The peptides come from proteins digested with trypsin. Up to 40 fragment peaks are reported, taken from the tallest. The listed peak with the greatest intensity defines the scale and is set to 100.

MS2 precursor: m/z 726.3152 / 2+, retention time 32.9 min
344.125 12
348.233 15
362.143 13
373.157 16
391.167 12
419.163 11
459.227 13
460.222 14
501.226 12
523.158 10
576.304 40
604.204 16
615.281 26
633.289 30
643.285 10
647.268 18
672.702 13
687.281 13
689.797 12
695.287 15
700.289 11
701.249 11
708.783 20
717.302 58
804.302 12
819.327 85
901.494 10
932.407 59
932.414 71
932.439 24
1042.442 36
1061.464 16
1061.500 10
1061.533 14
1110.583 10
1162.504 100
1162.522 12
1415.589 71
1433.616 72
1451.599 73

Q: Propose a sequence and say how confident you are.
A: GTMTEIY(ph)NDLSK (99%)

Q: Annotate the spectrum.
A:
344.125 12 unknown
348.233 15 unknown
362.143 13 unknown
373.157 16 b4-H2O
391.167 12 b4
419.163 11 unknown
459.227 13 unknown
460.222 14 unknown
501.226 12 unknown
523.158 10 unknown
576.304 40 y5
604.204 16 unknown
615.281 26 b6-H2O
633.289 30 b6
643.285 10 unknown
647.268 18 y10^2
672.702 13 unknown
687.281 13 unknown
689.797 12 unknown
695.287 15 unknown
700.289 11 unknown
701.249 11 unknown
708.783 20 unknown
717.302 58 parent-H2O^2
804.302 12 unknown
819.327 85 y6
901.494 10 unknown
932.407 59 unknown
932.414 71 y7
932.439 24 unknown
1042.442 36 unknown
1061.464 16 y8
1061.500 10 unknown
1061.533 14 unknown
1110.583 10 unknown
1162.504 100 y9
1162.522 12 unknown
1415.589 71 unknown
1433.616 72 unknown
1451.599 73 unknown